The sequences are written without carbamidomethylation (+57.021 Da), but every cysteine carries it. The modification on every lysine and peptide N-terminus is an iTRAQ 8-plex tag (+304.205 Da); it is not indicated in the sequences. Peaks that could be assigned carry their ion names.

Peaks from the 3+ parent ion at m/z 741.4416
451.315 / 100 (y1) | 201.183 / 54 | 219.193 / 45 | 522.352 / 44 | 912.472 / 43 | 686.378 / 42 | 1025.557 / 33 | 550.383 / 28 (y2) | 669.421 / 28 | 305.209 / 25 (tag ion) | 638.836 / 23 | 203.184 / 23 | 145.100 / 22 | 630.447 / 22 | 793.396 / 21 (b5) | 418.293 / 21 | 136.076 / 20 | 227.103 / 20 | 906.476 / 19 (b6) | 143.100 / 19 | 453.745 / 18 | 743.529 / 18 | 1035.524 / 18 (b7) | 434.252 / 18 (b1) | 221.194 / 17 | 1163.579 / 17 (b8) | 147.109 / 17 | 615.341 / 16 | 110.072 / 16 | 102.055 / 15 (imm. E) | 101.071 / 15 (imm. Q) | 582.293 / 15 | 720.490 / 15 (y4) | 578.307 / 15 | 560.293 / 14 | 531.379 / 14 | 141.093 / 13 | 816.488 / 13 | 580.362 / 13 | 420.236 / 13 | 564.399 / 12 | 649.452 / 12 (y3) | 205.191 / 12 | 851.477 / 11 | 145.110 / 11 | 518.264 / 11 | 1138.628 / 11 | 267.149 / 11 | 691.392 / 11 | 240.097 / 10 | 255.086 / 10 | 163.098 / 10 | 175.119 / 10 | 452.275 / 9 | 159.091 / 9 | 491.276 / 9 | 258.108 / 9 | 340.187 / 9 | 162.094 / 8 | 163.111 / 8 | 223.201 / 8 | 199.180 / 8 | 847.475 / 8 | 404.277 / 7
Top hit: ETSGNLEQLLLAVVK
Match probability: 99%
Elemental formula: C85[13C]14H172N24[15N]2O30; Error: -5.1 ppm; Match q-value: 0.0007; Source protein: Annexin A5 (ANXA5, P08758); Protein positions: 228-242; Order taken from the database: T2-N5

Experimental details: The material is from Homo sapiens. Digest: trypsin. MS instrument: Q Exactive.